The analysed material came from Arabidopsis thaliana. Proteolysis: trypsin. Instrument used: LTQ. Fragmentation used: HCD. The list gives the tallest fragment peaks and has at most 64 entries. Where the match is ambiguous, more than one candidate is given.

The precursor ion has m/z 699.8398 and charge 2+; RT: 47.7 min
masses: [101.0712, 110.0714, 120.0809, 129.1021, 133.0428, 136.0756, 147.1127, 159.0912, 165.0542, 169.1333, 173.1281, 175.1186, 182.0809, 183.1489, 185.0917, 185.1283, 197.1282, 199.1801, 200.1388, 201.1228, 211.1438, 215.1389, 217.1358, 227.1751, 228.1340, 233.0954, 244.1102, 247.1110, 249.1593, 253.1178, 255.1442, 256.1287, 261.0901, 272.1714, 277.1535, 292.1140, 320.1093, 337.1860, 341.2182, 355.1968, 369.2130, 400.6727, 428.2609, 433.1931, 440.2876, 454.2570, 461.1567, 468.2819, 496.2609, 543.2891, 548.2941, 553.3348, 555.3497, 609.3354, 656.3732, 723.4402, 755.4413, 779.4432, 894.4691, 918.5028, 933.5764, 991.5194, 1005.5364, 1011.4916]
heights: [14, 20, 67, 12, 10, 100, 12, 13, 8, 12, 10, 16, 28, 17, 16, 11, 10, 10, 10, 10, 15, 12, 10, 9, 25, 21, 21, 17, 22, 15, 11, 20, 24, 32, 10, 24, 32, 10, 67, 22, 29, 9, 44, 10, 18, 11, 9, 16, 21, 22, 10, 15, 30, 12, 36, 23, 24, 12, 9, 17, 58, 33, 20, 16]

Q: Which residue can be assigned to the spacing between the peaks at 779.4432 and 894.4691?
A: The spacing of 115.0259 matches aspartate (D), whose residue mass is 115.0269.

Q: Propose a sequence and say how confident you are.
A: EMFPDGILYASR
Confidence: 0.99

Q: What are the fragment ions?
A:
mz,ion
175.1186,y1 +R
609.3354,y5
779.4432,y7 +GI
894.4691,y8 +D
991.5194,y9 +P
261.0901,b2 +EM
233.0954,a2
120.0809,imm F
136.0756,imm Y

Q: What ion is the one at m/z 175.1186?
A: Assignment for m/z 175.1186: y1, i.e. the last residue (R), charge 1+.

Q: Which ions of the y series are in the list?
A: y1, y5, y7, y8 and y9.

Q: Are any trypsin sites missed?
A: None present.